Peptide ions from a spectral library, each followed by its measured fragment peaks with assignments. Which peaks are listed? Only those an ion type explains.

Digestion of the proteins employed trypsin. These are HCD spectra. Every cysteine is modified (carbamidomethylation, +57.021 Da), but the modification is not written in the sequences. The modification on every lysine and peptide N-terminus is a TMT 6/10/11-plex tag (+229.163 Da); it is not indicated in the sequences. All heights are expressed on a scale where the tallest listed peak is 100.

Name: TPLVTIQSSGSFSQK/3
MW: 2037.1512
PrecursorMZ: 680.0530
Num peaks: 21
120.080 38 imm F
230.169 90 whole tag
331.216 43 b1
376.273 69 y1
400.273 14 a2
487.305 10 y2-NH3
504.331 29 y2
513.357 18 a3
541.351 76 b3
591.362 69 y3
612.424 16 a4
640.419 84 b4
723.455 76 b5-H2O
738.429 27 y4
741.465 100 b5
825.461 15 y5
836.537 11 b6-H2O
854.549 23 b6
882.481 25 y6
969.513 15 y7
1056.544 24 y8
Probability: 0.99